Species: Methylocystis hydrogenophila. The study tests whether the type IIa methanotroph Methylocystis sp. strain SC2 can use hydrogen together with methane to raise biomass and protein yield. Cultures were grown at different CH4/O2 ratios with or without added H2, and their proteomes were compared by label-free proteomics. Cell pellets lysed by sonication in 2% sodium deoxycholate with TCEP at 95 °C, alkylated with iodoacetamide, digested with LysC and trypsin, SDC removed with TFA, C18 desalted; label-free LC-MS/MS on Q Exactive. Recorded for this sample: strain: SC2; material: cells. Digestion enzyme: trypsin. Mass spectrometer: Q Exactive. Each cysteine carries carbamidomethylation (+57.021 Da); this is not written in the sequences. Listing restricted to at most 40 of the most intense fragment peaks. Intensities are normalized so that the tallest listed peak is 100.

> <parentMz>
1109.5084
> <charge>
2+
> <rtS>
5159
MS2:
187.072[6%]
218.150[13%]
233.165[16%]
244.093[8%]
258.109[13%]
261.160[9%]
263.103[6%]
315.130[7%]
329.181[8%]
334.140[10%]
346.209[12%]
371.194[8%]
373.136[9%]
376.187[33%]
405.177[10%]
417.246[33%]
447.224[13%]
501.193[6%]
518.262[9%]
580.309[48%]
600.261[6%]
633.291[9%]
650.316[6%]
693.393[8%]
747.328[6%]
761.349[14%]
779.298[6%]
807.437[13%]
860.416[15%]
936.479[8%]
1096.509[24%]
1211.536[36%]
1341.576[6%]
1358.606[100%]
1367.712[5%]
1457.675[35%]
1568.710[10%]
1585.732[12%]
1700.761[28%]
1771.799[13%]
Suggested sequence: LFDAADQVFDCENIYAQAK
ID confidence: confident
Mass error: -1.2 ppm
Explained intensity: 93%
Backbone bonds with an ion: 16 of 18
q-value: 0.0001
Observed mass: 2217.002 Da
Assignments:
ion	m/z
y2	218.150
y3	346.209
y4	417.246
y5	580.309
y6	693.393
y7	807.437
y8	936.479
y9	1096.509
y10	1211.536
y11	1358.606
y12	1457.675
y13	1585.732
y14	1700.761
y15	1771.799
b2	261.160
b3	376.187
b4	447.224
b5	518.262
b6	633.291
b7	761.349
b8	860.416
y3-NH3	329.181
y11-NH3	1341.576
y13-NH3	1568.710
a2	233.165
internal DA	187.072
internal DQ	244.093
internal DAA	258.109
internal FD	263.103
internal ADQ	315.130
internal FDA	334.140
internal DAAD	373.136
internal FDAA	405.177